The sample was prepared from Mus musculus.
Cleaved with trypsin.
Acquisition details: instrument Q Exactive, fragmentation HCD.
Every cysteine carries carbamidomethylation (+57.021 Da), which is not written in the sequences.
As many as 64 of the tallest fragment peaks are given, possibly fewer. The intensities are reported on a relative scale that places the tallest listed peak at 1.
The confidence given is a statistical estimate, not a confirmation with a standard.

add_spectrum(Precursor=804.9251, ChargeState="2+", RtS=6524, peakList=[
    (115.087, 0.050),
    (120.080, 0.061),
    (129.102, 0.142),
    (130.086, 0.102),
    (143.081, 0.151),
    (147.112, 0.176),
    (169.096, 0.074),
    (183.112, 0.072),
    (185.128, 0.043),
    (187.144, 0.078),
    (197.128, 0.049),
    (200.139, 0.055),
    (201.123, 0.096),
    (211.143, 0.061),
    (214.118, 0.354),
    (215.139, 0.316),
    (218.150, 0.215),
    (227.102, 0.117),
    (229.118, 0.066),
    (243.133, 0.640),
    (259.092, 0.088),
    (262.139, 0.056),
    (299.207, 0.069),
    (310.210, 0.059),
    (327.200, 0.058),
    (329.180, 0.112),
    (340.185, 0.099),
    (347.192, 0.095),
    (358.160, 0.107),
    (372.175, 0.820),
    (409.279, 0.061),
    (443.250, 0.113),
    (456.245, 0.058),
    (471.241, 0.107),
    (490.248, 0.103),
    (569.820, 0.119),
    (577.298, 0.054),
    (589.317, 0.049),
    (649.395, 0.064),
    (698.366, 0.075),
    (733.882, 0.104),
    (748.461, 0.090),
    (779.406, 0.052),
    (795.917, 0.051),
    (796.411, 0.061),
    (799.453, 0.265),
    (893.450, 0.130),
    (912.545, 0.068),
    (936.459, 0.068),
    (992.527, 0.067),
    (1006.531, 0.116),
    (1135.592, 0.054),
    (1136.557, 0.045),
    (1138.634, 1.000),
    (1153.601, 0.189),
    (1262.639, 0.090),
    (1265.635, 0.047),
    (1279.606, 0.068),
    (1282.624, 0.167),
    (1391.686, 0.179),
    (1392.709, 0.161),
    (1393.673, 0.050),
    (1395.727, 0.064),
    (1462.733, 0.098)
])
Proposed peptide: AAALEFLNRFEEAK
Est. probability: 99%
Mods: none | Formula: C73H113N19O22 | Theoretical neutral mass: 1607.8308 Da | Mass error: +3.0 ppm | Intensity explained: 39% | Protein: Stress-induced-phosphoprotein 1 (Stip1, Q60864) | Protein's organism: Mus musculus | Measured neutral mass: 1607.836 Da | Order not shown by the fragments: R9-E11
Fragment annotation: 147.112 (y(1)+) | 218.150 (y(2)+) | 347.192 (y(3)+) | 779.406 (y(6)+) | 893.450 (y(7)+) | 1006.531 (y(8)+) | 1153.601 (y(9)+) | 577.298 (y(9)++) | 1282.624 (y(10)+) | 1395.727 (y(11)+) | 698.366 (y(11)++) | 733.882 (y(12)++) | 143.081 (b(2)+) | 214.118 (b(3)+) | 327.200 (b(4)+) | 456.245 (b(5)+) | 1262.639 (b(11)+) | 1391.686 (b(12)+) | 1462.733 (b(13)+) | 129.102 (y(1)-H2O+) | 130.086 (y(1)-NH3+) | 200.139 (y(2)-H2O+) | 201.123 (y(2)-NH3+) | 329.180 (y(3)-H2O+) | 1135.592 (y(9)-H2O+) | 1136.557 (y(9)-NH3+) | 115.087 (a(2)+) | 299.207 (a(4)+) | 795.917 (p-H2O++) | 796.411 (p-NH3++) | 120.080 (imm(F))
Looks chimeric with: IEEVPELPLVVEDK (2+), giving 243.133 (b(2)+) | 262.139 (y(2)+) | 372.175 (b(3)+) | 471.241 (b(4)+) | 490.248 (y(4)+) | 589.317 (y(5)+) | 799.453 (y(7)+) | 1138.634 (y(10)+)